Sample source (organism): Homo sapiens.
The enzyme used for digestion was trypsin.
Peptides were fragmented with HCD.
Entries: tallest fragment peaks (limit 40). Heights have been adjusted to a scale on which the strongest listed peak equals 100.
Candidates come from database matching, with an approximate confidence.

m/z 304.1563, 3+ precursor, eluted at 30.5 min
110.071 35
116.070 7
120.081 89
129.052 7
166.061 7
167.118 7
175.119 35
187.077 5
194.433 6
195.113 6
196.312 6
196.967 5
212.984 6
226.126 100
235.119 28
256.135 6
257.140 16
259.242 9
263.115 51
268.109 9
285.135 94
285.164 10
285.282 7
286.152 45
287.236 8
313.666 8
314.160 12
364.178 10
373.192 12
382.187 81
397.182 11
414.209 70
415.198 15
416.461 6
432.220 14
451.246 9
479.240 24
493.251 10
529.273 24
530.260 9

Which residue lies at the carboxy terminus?
The residue is arginine (R).

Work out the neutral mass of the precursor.
Computed: 909.447 Da. Method: (m/z − 1.00728) × 3.

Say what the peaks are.
175.119 [y1 +R], 432.220 [y3 +EQ], 529.273 [y4 +P], 313.666 [y5++ +P], 285.135 [b2 +FH], 382.187 [b3 +P], 479.240 [b4 +P], 286.152 [y2-NH3], 414.209 [y3-H2O], 256.135 [y4-H2O++], 373.192 [y6-H2O++], 364.178 [b3-H2O], 257.140 [a2], 451.246 [a4], 167.118 [int(PP-CO)], 195.113 [int(PP)], 235.119 [int(HP)], 110.071 [imm(H)], 120.081 [imm(F)]

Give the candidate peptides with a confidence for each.
FHPPEQR
Match confidence: 90%

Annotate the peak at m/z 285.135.
The ion b2 gives the peak at m/z 285.135; it corresponds to the first 2 residues (FH), charge 1+.

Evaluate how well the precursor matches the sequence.
The error is +1.5 ppm, given a calculated m/z of 304.1558.

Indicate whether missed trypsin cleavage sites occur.
Missed sites: 0.